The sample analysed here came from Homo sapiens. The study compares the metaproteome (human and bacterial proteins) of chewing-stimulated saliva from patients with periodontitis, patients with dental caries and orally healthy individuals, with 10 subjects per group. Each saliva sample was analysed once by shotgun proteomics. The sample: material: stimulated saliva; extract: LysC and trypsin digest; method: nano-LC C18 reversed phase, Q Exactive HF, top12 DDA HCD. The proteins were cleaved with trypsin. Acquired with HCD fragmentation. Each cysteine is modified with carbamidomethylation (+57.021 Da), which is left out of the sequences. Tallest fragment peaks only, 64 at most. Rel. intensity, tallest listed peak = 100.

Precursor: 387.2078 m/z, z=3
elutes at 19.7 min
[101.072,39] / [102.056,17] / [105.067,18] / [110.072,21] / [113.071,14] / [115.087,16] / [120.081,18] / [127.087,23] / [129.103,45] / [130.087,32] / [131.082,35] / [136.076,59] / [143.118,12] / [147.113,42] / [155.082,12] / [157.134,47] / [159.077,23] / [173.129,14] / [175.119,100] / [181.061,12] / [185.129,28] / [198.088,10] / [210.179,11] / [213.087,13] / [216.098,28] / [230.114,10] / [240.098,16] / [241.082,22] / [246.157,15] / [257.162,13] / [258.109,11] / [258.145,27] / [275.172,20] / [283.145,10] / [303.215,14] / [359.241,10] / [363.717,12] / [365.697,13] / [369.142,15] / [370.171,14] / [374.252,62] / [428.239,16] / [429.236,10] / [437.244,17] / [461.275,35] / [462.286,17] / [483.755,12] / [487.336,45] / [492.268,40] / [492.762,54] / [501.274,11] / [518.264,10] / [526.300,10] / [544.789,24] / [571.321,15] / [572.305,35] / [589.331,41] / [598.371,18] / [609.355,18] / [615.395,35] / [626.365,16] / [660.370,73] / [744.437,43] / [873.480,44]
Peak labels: 147.11 [y1], 303.22 [y2], 374.25 [y3], 487.34 [y4], 615.40 [y5], 744.44 [y6], 873.48 [y7], 437.24 [y7^2], 501.27 [y8^2], 544.79 [y9^2], 159.08 [b2], 129.10 [y1-18], 130.09 [y1-17], 598.37 [y5-17], 363.72 [y6-18^2], 428.24 [y7-18^2], 492.27 [y8-18^2], 492.76 [y8-17^2], 131.08 [a2], 101.07 [imm. Q], 102.06 [imm. E]
Putative peptide: ASQEEQIARK
Conf.: 99%
Formula: C47H82N16O18
Calculated monoisotopic mass: 1158.5993 Da
Precursor error: +2.0 ppm
Intensity explained: 41%
Backbone bonds with an ion: 9 of 9
From protein: Periplakin (PPL, O60437)
Species: Homo sapiens
Observed mass: 1158.602 Da